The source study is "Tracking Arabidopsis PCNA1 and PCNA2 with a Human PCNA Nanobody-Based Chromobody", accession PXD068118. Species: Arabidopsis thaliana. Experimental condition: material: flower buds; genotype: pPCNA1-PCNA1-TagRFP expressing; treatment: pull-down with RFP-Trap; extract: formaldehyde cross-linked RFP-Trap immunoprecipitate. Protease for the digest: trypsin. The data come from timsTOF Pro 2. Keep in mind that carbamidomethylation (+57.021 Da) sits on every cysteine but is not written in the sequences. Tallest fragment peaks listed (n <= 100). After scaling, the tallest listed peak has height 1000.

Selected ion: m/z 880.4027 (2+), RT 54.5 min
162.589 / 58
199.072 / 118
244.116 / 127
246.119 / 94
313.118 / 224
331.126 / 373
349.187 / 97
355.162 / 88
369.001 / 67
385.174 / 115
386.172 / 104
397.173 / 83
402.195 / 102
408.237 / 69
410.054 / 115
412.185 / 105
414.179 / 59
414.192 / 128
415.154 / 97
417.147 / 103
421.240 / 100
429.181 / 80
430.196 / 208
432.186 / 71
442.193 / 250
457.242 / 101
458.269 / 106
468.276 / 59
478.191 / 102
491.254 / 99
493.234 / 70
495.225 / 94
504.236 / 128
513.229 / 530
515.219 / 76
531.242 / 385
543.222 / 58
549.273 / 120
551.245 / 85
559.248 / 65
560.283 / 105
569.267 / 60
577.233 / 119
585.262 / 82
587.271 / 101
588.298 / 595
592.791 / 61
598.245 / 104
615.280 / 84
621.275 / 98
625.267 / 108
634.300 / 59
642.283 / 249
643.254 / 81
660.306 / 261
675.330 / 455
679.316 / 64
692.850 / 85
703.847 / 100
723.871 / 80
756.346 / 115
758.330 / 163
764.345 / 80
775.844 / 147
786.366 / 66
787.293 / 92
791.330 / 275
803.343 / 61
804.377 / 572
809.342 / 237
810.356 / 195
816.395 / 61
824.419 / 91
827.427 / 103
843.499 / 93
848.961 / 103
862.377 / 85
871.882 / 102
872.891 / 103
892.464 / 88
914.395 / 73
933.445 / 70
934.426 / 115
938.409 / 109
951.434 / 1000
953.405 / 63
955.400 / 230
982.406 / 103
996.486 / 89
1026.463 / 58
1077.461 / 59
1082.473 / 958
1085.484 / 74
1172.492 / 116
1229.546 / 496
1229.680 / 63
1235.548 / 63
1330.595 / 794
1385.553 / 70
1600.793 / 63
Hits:
1) GGDTVTFMFESPTQDK - high
PTMs: none; Formula: C76H114N18O28S; Theoretical neutral mass: 1758.7771 Da; Error: +7.8 ppm; Matched intensity: 55%; Bonds covered: 9 of 15; Protein match: Proliferating cellular nuclear antigen 1 (PCNA, Q9M7Q7); Organism: Arabidopsis thaliana; Precursor neutral mass: 1758.791 Da
Fragment ions: 491.254 [y4], 588.298 [y5], 675.330 [y6], 804.377 [y7], 951.434 [y8], 1082.473 [y9], 1229.546 [y10], 615.280 [y10^2], 1330.595 [y11], 331.126 [b4], 430.196 [b5], 531.242 [b6], 809.342 [b8], 1172.492 [b11], 786.366 [y7-18], 933.445 [y8-18], 934.426 [y8-17], 313.118 [b4-18], 412.185 [b5-18], 513.229 [b6-18], 660.306 [b7-18], 791.330 [b8-18], 938.409 [b9-18], 402.195 [a5], 871.882 [parent-17^2], 442.193 [int(PTQD)]